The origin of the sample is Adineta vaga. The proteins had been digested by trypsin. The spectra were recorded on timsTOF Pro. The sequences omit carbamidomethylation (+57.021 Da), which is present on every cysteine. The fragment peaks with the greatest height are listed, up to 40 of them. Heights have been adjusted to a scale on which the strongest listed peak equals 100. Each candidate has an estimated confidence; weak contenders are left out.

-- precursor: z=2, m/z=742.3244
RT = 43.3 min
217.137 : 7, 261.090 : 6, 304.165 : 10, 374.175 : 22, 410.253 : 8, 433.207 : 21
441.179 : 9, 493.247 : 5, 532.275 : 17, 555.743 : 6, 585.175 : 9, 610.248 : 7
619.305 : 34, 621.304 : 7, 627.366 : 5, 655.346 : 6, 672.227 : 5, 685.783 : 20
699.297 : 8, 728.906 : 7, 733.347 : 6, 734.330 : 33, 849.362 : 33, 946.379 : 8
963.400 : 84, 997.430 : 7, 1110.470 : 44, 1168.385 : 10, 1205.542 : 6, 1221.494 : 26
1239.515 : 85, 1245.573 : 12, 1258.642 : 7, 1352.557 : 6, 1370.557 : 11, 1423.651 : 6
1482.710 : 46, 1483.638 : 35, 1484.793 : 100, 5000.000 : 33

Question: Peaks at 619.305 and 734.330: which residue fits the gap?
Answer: Spacing 115.025 -> aspartate (D), residue mass 115.027.

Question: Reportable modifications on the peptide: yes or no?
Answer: The answer is no.

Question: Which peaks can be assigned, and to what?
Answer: 304.165 = y2 +ER, 433.207 = y3 +E, 532.275 = y4 +V, 619.305 = y5 +S, 734.330 = y6 +D, 849.362 = y7 +D, 963.400 = y8 +N, 1110.470 = y9 +F, 555.743 = y9^2+, 1239.515 = y10 +E, 1370.557 = y11 +M, 685.783 = y11^2+, 374.175 = b3 +IME, 946.379 = y8-NH3, 1221.494 = y10-H2O, 1352.557 = y11-H2O, 217.137 = a2, 1483.638 = parent, 261.090 = int(ME)

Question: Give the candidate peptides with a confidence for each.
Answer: IMEFNDDSVEER (0.99)

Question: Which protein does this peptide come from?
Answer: phosphorylase kinase (EDS130_LOCUS15681, A0A813TJR8, Adineta ricciae), residues 52 to 63 (shared; other genes: 1).

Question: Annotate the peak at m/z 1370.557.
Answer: m/z 1370.557 is due to y11, that is, the last 11 residues (MEFNDDSVEER), charge 1+.